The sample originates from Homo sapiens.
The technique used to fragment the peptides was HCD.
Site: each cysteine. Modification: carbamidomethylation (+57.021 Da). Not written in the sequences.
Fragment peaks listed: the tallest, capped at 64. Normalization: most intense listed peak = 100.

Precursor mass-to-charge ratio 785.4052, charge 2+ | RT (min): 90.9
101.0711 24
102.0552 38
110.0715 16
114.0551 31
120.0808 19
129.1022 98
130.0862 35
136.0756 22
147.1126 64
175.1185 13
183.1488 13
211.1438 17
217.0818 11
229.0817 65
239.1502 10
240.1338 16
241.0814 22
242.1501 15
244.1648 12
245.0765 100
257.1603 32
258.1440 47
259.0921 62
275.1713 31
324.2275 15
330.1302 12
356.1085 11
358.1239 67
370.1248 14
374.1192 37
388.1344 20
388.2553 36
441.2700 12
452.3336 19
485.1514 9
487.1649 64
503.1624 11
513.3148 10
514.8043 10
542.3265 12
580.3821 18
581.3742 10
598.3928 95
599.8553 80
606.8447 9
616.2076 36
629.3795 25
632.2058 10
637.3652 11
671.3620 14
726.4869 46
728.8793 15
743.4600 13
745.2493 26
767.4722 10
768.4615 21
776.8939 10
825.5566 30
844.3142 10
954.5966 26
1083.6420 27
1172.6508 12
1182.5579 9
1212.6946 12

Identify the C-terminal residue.
Lysine, symbol K.

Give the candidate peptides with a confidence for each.
[+42.0106]-ADEEEEVKPILQK
Estimated confidence: near certain
Also possible: n/a

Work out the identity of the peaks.
mz,ion
245.08,int DE
129.10,y1-H2O
598.39,y5
358.12,b3
229.08,b2
487.16,b4
147.11,y1
259.09,int EE
258.14,y2-NH3
726.49,y6
102.06,imm. E
374.12,int DEE
388.26,y3
616.21,b5
130.09,y1-NH3
257.16,y2-H2O
114.06,b1
275.17,y2
825.56,y7
1083.64,y9
745.25,b6
954.60,y8
101.07,imm. Q
241.08,int EE-H2O
388.13,int EEE
211.14,int PI
324.23,int PIL
242.15,int LQ
728.88,y12++
370.12,int EEE-H2O
671.36,y11++
183.15,int PI-CO
1212.69,y10
542.33,y9++
330.13,a3
356.11,int DEE-H2O
503.16,int DEEE
217.08,int DE-CO
776.89,precursor-NH3++
844.31,b7
1182.56,b10
606.84,y10++

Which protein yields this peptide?
Tetratricopeptide repeat protein 5 (TTC5, Q8N0Z6), residues 3 to 15.

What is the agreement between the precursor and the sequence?
theoretical_mz=785.4040; error=+1.6 ppm.

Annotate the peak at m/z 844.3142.
m/z 844.3142 is due to b7, that is, the first 7 residues (ADEEEEV), charge 1+.

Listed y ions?
y1, y2, y3, y5, y6, y7, y8, y9, y10, y11 and y12.